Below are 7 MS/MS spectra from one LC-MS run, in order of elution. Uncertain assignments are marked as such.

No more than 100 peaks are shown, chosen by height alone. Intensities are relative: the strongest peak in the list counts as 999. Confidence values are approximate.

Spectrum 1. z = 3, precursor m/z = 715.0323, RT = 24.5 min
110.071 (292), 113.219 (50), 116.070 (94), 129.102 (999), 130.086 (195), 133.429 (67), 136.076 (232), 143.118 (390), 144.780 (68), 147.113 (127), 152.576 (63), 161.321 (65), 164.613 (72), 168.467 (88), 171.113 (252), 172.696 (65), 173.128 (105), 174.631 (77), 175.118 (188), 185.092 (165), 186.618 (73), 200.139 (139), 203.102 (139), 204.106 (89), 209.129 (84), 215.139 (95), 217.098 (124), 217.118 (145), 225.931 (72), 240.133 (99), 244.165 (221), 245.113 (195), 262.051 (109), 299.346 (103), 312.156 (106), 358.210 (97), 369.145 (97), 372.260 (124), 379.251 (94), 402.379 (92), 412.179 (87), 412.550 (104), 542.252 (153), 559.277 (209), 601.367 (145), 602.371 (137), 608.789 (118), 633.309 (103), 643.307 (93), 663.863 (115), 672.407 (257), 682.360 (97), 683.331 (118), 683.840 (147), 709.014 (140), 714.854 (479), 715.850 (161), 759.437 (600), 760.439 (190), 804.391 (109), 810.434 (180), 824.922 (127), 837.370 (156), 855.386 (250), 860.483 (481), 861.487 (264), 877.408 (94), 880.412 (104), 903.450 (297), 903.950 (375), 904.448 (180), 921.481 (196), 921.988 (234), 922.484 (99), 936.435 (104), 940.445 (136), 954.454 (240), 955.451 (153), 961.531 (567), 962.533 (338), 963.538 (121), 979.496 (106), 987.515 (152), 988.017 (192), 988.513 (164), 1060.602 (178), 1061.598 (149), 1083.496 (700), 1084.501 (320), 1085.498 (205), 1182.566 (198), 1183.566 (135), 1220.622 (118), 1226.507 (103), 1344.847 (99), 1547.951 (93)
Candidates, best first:
1. TE(me)LHSGDTVEVTTSATQKPK (0.85)
2. anything else (0.15)
Neutral mass: 2142.075 Da | Order not shown by the fragments: T1-E2, L3-H4, S5-T8, T16-Q17
Matched peaks: 110.07 is imm(H) | 129.10 is y1-H2O | 130.09 is y1-NH3 | 147.11 is y1 | 185.09 is internal-TT-H2O | 203.10 is internal-TT | 217.12 is a2 | 244.17 is y2 | 245.11 is b2 | 358.21 is internal-TQK | 372.26 is y3 | 542.25 is b10++ | 601.37 is y5 | 633.31 is b12-H2O++ | 672.41 is y6 | 759.44 is y7 | 760.44 is y7 isotope | 824.92 is y16++ | 837.37 is b8-H2O | 855.39 is b8 | 860.48 is y8 | 861.49 is y8 isotope | 877.41 is b17-H2O++ | 936.44 is b9-H2O | 954.45 is b9 | 955.45 is b9 isotope | 961.53 is y9 | 962.53 is y9 isotope | 963.54 is y9 2nd isotope | 1060.60 is y10 | 1061.60 is y10 isotope | 1083.50 is b10 | 1084.50 is b10 isotope | 1085.50 is b10 2nd isotope | 1182.57 is b11 | 1183.57 is b11 isotope

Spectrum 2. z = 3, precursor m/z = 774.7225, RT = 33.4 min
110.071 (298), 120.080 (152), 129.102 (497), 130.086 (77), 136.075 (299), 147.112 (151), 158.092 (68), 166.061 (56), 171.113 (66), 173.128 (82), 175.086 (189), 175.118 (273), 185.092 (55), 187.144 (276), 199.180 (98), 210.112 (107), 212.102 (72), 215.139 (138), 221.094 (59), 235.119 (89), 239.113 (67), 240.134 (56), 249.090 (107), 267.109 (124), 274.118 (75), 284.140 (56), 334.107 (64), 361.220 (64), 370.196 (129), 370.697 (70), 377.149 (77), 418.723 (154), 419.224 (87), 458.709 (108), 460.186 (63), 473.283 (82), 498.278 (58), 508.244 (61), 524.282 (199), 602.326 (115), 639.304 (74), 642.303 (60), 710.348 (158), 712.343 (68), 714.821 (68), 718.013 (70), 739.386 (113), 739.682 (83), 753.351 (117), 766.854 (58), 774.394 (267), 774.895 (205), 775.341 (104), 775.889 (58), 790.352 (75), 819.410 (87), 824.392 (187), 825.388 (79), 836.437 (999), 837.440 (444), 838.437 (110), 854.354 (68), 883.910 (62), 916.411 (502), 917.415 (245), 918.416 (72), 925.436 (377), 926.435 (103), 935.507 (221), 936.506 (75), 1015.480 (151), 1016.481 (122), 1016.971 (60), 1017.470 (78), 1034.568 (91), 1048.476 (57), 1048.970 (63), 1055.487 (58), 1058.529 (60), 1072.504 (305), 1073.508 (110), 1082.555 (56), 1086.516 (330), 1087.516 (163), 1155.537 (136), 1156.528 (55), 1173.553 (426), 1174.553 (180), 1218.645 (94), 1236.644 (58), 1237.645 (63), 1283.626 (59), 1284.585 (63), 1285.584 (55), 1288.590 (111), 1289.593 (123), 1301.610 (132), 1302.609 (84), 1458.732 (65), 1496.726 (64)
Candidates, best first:
1. RNNLSESDVAW(ox)VVPHEANLR (0.90)
From protein: Beta-ketoacyl-[acyl-carrier-protein] synthase III (fabH, A0A2A6EH02) | Protein's organism: Prevotella intermedia | Neutral mass: 2321.146 Da | Order not shown by the fragments: R1-L4, S5-D8, A17-L19
Matched peaks: 110.07 is imm(H) | 158.09 is y1-NH3 | 175.12 is y1 | 370.20 is y6++ | 370.70 is y6++ isotope | 418.72 is y7++ | 419.22 is y7++ isotope | 458.71 is b8++ | 473.28 is y4 | 498.28 is b4 | 508.24 is b9++ | 602.33 is y5 | 739.39 is y6 | 819.41 is y7-NH3 | 836.44 is y7 | 837.44 is y7 isotope | 838.44 is y7 2nd isotope | 916.41 is b8 | 917.42 is b8 isotope | 918.42 is b8 2nd isotope | 925.44 is b16++ | 935.51 is y8 | 936.51 is y8 isotope | 1015.48 is b9 | 1016.48 is b9 isotope | 1034.57 is y9 | 1058.53 is a10 | 1086.52 is b10 | 1087.52 is b10 isotope | 1218.65 is y10-H2O | 1236.64 is y10 | 1237.65 is y10 isotope | 1288.59 is b11 | 1289.59 is b11 isotope

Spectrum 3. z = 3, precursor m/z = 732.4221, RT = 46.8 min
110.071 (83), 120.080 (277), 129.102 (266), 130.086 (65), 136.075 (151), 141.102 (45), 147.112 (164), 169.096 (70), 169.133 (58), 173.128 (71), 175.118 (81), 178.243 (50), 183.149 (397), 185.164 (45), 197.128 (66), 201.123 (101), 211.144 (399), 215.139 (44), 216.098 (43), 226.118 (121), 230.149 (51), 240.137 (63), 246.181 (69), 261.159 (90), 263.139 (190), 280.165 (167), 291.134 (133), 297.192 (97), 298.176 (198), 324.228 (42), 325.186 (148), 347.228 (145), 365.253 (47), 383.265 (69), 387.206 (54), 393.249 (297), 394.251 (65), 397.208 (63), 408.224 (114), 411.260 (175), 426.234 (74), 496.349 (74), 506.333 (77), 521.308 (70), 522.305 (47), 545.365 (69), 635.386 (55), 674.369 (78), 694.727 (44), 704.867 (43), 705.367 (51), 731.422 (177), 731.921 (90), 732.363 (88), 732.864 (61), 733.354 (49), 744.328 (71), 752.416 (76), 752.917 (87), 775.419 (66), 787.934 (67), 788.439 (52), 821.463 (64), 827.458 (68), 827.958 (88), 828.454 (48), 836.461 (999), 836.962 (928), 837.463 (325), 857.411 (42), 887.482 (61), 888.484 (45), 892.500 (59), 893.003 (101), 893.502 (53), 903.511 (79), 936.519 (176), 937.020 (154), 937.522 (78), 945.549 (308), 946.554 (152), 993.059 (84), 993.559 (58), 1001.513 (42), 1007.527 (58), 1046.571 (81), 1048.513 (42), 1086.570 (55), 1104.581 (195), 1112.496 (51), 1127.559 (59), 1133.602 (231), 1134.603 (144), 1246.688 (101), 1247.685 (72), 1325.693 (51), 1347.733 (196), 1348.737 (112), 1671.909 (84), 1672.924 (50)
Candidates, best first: unknown
Neutral mass: 2194.244 Da

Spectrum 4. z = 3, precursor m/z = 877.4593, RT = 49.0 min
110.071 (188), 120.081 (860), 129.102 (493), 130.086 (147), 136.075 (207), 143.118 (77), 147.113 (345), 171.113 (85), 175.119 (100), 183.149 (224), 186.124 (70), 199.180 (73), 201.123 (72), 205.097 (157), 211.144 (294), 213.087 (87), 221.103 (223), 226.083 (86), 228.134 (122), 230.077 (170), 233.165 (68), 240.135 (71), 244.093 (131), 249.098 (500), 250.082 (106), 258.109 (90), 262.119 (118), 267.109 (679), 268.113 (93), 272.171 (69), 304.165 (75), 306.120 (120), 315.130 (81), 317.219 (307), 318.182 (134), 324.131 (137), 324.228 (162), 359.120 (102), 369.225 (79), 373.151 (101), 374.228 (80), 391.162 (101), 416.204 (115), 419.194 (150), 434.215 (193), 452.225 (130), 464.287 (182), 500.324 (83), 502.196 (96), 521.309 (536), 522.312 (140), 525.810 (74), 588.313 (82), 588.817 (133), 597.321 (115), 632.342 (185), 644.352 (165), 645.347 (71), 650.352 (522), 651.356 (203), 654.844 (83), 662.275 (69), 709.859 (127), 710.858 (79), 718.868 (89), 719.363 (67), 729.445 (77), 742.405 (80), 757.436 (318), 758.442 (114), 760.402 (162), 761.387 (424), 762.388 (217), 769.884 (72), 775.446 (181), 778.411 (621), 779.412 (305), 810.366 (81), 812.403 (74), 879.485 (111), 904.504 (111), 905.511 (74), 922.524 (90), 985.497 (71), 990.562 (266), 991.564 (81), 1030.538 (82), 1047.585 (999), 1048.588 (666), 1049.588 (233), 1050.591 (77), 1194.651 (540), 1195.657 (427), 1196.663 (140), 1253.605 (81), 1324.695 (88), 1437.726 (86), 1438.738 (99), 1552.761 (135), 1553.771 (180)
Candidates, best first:
1. EHGKPLIFGVDNEFGLVQEGFGLK (0.99)
Neutral mass: 2629.356 Da | Peptide ends: one end was not made by the enzyme | Order not shown by the fragments: E1-H2, P5-I7, G9-V10, N12-E13, L16-V17, G22-L23
Matched peaks: 110.07 is imm(H) | 120.08 is imm(F) | 129.10 is y1-H2O | 130.09 is y1-NH3 | 143.12 is internal-GL-CO | 147.11 is y1 | 171.11 is internal-GL | 183.15 is internal-PL-CO | 186.12 is internal-GK | 205.10 is internal-FG | 211.14 is internal-PL | 226.08 is internal-NE-H2O | 228.13 is internal-VQ | 230.08 is internal-DN | 244.09 is internal-NE | 249.10 is b2-H2O | 258.11 is internal-QE | 262.12 is internal-GFG | 267.11 is b2 | 268.11 is b2 isotope | 304.17 is internal-FGV | 306.12 is b3-H2O | 315.13 is internal-QEG | 317.22 is y3 | 318.18 is internal-IFG | 324.13 is b3 | 324.23 is internal-PLI | 359.12 is internal-DNE | 373.15 is internal-NEF-H2O | 391.16 is internal-NEF | 419.19 is internal-FGVD | 434.22 is b4-H2O | 452.23 is b4 | 464.29 is y4 | 521.31 is y5 | 522.31 is y5 isotope | 588.31 is b11-H2O++ | 597.32 is b11++ | 632.34 is y6-H2O | 644.35 is b6-H2O | 650.35 is y6 | 651.36 is y6 isotope | 709.86 is b13-H2O++ | 718.87 is b13++ | 757.44 is b7-H2O | 758.44 is b7-H2O isotope | 760.40 is y7-H2O | 761.39 is y7-NH3 | 762.39 is y7-NH3 isotope | 775.45 is b7 | 778.41 is y7 | 779.41 is y7 isotope | 904.50 is b8-H2O | 905.51 is b8-H2O isotope | 922.52 is b8 | 990.56 is y9 | 991.56 is y9 isotope | 1047.59 is y10 | 1048.59 is y10 isotope | 1049.59 is y10 2nd isotope | 1050.59 is y10 3rd isotope | 1194.65 is y11 | 1195.66 is y11 isotope | 1196.66 is y11 2nd isotope | 1552.76 is y14 | 1553.77 is y14 isotope

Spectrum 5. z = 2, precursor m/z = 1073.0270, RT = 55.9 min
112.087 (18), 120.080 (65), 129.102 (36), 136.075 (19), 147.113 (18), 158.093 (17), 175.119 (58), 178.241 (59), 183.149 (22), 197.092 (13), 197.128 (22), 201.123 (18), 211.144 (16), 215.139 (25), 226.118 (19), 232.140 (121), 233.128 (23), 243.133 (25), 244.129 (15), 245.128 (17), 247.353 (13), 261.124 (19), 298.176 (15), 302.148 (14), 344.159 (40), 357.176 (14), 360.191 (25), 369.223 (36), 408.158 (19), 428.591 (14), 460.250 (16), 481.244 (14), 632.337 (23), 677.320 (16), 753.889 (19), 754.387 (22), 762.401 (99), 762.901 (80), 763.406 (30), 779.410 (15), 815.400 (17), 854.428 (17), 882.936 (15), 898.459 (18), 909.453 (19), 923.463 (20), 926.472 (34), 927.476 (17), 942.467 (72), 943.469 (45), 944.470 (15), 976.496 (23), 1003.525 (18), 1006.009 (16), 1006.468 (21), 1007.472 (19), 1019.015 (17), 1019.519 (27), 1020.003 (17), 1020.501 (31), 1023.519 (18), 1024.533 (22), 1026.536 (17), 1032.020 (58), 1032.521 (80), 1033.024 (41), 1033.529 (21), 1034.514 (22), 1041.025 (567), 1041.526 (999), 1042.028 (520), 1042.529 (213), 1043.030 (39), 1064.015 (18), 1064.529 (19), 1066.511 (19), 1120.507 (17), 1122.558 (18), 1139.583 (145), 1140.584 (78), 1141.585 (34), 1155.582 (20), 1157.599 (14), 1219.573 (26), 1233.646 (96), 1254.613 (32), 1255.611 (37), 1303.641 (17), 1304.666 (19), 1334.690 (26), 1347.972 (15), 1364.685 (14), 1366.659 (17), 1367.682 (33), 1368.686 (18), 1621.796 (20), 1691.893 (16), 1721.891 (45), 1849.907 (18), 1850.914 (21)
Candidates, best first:
1. (ac)-AFM(ox)VDRIDNVFFATVEGR (0.85)
2. anything else (0.15)
Neutral mass: 2144.039 Da | Order not shown by the fragments: A1-F2, V4-D5, A13-T14, V15-E16
Matched peaks: 112.09 is imm(R-NH3) | 120.08 is imm(F) | 158.09 is y1-NH3 | 175.12 is y1 | 232.14 is y2 | 233.13 is a2 | 261.12 is b2 | 344.16 is y3-NH3 | 408.16 is b3 | 460.25 is y4 | 632.34 is y6 | 753.89 is y13-NH3++ | 754.39 is y13-NH3++ isotope | 762.40 is y13++ | 762.90 is y13++ isotope | 763.41 is y13++ 2nd isotope | 779.41 is y7 | 909.45 is y8-NH3 | 926.47 is y8 | 927.48 is y8 isotope | 942.47 is b8-CH4SO | 943.47 is b8-CH4SO isotope | 944.47 is b8-CH4SO 2nd isotope | 1006.47 is b8 | 1007.47 is b8 isotope | 1041.03 is precursor-CH4SO++ | 1041.53 is precursor-CH4SO++ isotope | 1042.03 is precursor-CH4SO++ 2nd isotope | 1042.53 is precursor-CH4SO++ 3rd isotope | 1064.02 is precursor-H2O++ | 1120.51 is b9 | 1122.56 is y10-NH3 | 1139.58 is y10 | 1140.58 is y10 isotope | 1141.59 is y10 2nd isotope | 1155.58 is b10-CH4SO | 1219.57 is b10 | 1254.61 is y11 | 1255.61 is y11 isotope | 1366.66 is b11 | 1367.68 is y12 | 1368.69 is y12 isotope | 1621.80 is y14-NH3 | 1849.91 is b16-CH4SO | 1850.91 is b16-CH4SO isotope

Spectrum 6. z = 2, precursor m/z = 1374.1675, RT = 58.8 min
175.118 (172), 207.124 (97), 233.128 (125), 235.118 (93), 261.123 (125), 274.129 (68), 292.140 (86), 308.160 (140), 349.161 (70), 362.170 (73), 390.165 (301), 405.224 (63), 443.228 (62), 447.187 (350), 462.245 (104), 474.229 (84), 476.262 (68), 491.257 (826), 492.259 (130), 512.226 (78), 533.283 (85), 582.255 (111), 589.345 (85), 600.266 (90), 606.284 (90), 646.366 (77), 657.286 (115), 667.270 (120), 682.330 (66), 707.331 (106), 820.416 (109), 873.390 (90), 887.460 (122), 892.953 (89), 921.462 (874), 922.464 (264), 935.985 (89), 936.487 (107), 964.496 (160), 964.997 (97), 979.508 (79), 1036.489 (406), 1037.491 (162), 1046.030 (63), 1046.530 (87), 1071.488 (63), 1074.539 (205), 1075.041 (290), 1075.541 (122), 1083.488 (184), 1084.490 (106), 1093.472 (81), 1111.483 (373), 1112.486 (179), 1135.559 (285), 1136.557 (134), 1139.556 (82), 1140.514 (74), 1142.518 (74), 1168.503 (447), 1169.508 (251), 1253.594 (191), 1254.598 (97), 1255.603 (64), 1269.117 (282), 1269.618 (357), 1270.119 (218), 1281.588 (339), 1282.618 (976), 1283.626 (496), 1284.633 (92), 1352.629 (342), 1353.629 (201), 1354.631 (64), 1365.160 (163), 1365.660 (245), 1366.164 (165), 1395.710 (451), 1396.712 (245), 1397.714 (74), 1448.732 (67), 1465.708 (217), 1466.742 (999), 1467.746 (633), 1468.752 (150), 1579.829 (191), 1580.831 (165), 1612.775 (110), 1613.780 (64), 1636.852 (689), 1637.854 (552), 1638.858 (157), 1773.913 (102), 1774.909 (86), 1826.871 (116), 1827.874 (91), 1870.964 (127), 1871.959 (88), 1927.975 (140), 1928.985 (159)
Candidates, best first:
1. (pyro)-EVPYEGYGPHGIAIFVDTLTDNTTR (0.65)
2. anything else (0.35)
Neutral mass: 2746.320 Da
Matched peaks: 175.12 is y1 | 207.12 is internal-PH-CO | 233.13 is internal-PY-CO | 235.12 is internal-PH | 261.12 is internal-PY | 292.14 is internal-GPH | 308.16 is b3 | 349.16 is internal-GPHG | 362.17 is internal-FVD | 390.17 is internal-PYE | 405.22 is internal-PHGI | 447.19 is internal-PYEG | 474.23 is y4-NH3 | 476.26 is internal-PHGIA | 491.26 is y4 | 492.26 is y4 isotope | 582.26 is b5-H2O | 589.35 is internal-PHGIAI | 600.27 is b5 | 606.28 is y5 | 657.29 is b6 | 667.27 is internal-PYEGYG | 707.33 is y6 | 820.42 is y7 | 887.46 is y16++ | 921.46 is y8 | 922.46 is y8 isotope | 935.99 is y17++ | 936.49 is y17++ isotope | 964.50 is y18++ | 965.00 is y18++ isotope | 1036.49 is y9 | 1037.49 is y9 isotope | 1046.03 is y19++ | 1046.53 is y19++ isotope | 1074.54 is y20++ | 1075.04 is y20++ isotope | 1075.54 is y20++ 2nd isotope | 1083.49 is a10 | 1084.49 is a10 isotope | 1093.47 is b10-H2O | 1111.48 is b10 | 1112.49 is b10 isotope | 1135.56 is y10 | 1136.56 is y10 isotope | 1140.51 is a11 | 1168.50 is b11 | 1169.51 is b11 isotope | 1253.59 is a12 | 1254.60 is a12 isotope | 1255.60 is a12 2nd isotope | 1269.12 is y23++ | 1269.62 is y23++ isotope | 1270.12 is y23++ 2nd isotope | 1281.59 is b12 | 1282.62 is y11 | 1283.63 is y11 isotope | 1284.63 is y11 2nd isotope | 1352.63 is b13 | 1353.63 is b13 isotope | 1354.63 is b13 2nd isotope | 1365.16 is precursor-H2O++ | 1365.66 is precursor-H2O++ isotope | 1366.16 is precursor-H2O++ 2nd isotope | 1395.71 is y12 | 1396.71 is y12 isotope | 1397.71 is y12 2nd isotope | 1448.73 is y13-H2O | 1465.71 is b14 | 1466.74 is y13 | 1467.75 is y13 isotope | 1468.75 is y13 2nd isotope | 1579.83 is y14 | 1580.83 is y14 isotope | 1612.78 is b15 | 1613.78 is b15 isotope | 1636.85 is y15 | 1637.85 is y15 isotope | 1638.86 is y15 2nd isotope | 1773.91 is y16 | 1774.91 is y16 isotope | 1826.87 is b17 | 1827.87 is b17 isotope | 1870.96 is y17 | 1871.96 is y17 isotope | 1927.98 is y18 | 1928.99 is y18 isotope

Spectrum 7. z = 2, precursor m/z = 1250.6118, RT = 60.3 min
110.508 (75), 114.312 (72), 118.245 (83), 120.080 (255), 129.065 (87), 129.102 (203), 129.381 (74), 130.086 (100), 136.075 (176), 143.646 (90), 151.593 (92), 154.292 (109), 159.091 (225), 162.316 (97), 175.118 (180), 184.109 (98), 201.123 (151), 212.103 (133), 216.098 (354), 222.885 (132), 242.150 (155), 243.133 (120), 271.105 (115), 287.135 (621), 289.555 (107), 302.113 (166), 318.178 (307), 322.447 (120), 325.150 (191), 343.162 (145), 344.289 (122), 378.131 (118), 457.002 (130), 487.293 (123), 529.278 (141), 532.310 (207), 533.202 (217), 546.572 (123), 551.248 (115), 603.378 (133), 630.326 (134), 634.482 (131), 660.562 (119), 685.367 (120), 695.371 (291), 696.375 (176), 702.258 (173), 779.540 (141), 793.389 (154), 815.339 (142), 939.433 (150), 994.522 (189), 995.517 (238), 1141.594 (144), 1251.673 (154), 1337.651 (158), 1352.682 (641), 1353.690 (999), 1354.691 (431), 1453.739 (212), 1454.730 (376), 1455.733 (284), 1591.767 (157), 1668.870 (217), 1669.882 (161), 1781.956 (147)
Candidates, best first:
1. TNAMDWITLTPN(deam)FGLEYTLGNK (0.80)
2. TNAMDWITLTPNFGLEYTLGNK selected as M+1 (0.10)
Neutral mass: 2499.209 Da
Matched peaks (best match): 120.08 is imm(F) | 129.10 is y1-H2O | 130.09 is y1-NH3 | 136.08 is imm(Y) | 159.09 is imm(W) | 216.10 is b2 | 243.13 is internal-LE | 287.14 is b3 | 302.11 is internal-DW | 318.18 is y3 | 532.31 is y5 | 533.20 is b5 | 695.37 is y6 | 696.38 is y6 isotope | 702.26 is b6-NH3 | 815.34 is b7-NH3 | 994.52 is y9 | 1141.59 is y10 | 1353.69 is y12 | 1354.69 is y12 isotope | 1454.73 is y13 | 1455.73 is y13 isotope | 1668.87 is y15 | 1669.88 is y15 isotope | 1781.96 is y16

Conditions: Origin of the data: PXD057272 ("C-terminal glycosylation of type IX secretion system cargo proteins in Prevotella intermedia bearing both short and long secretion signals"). Sample organism: Prevotella intermedia ATCC 25611 = DSM 20706. Digested with trypsin. Run on Orbitrap Fusion Lumos.